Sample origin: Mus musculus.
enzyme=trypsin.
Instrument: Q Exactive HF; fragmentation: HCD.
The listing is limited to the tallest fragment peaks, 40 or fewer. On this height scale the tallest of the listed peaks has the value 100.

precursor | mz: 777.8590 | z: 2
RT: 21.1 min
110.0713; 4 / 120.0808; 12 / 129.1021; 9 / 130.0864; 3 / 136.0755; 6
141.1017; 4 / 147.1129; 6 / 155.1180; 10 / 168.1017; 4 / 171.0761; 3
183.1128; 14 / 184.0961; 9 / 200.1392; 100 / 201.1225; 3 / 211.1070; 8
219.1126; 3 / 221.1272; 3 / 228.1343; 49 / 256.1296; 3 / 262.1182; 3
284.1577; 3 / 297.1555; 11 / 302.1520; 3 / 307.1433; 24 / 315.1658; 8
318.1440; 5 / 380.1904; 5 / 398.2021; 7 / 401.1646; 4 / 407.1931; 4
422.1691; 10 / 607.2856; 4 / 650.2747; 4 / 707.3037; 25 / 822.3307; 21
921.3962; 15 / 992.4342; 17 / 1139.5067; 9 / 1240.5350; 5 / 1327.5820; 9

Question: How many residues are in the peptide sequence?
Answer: 13 residues long.

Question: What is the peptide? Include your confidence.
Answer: NLSTFAVDGK[+100.0160]DC[+57.0215]K - very strong, 99%

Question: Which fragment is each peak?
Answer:
- 200.1392: a_2+
- 228.1343: b_2+
- 707.3037: y_5+
- 307.1433: y_2+
- 822.3307: y_6+
- 992.4342: y_8+
- 921.3962: y_7+
- 183.1128: internal-LS-H2O
- 120.0808: imm. F
- 297.1555: b_3-H2O+
- 422.1691: y_3+
- 1139.5067: y_9+
- 1327.5820: y_11+
- 129.1021: y_1-H2O+
- 315.1658: b_3+
- 211.1070: b_2-NH3+
- 398.2021: b_4-H2O+
- 147.1129: y_1+
- 650.2747: y_4+
- 407.1931: internal-STFA
- 401.1646: internal-DGK[+100.0160]
- 130.0864: y_1-NH3+
- 219.1126: internal-FA
- 201.1225: internal-LS

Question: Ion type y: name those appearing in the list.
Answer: y1, y2, y3, y4, y5, y6, y7, y8, y9 and y11.

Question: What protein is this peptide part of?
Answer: Glutamine amidotransferase-like class 1 domain-containing protein 3, mitochondrial (Gatd3, Q9D172), residues 140 to 152.